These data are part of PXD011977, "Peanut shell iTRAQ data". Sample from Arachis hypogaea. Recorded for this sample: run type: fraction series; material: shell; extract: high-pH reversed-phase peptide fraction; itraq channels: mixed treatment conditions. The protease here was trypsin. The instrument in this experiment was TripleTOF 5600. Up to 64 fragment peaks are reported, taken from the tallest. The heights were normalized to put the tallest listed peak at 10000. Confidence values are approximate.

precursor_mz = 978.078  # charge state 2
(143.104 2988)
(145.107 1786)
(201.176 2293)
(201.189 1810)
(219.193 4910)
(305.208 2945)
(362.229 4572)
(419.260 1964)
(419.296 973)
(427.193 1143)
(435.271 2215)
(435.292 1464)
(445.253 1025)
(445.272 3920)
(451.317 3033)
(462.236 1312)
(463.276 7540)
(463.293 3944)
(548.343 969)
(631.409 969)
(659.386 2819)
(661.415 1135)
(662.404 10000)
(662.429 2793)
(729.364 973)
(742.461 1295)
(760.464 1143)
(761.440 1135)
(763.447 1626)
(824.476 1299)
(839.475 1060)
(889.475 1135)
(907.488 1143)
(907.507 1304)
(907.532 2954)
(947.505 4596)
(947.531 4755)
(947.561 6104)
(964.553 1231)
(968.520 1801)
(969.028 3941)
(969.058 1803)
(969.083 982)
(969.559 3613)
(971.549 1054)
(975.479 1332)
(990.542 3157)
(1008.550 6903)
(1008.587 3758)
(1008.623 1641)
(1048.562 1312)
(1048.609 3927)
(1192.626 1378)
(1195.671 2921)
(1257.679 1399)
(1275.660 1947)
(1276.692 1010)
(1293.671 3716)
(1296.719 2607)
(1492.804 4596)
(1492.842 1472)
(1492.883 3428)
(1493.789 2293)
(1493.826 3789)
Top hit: (+304.21)-GTPVTFTPSTPNK(+304.21)
P(correct): 0.99
Calculated monoisotopic mass: 1954.0985 Da | Share of listed intensity explained: 41% | Bond coverage: 9 of 12 | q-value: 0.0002 | Precursor neutral mass: 1954.141 Da
Peak assignments: 662.404 y(3) | 463.276 b(2) | 1008.550 b(7) | 947.561 y(6) | 362.229 b(1) | 1048.609 y(7) | 445.272 b(2)-H2O | 969.559 p-NH3^2+ | 990.542 b(7)-H2O | 451.317 y(1) | 1195.671 y(8) | 1296.719 y(9) | 969.058 p-H2O^2+ | 763.447 y(4) | 1492.842 y(11) | 435.292 a(2) | 907.507 b(6) | 760.464 b(5) | 548.343 y(2)-NH3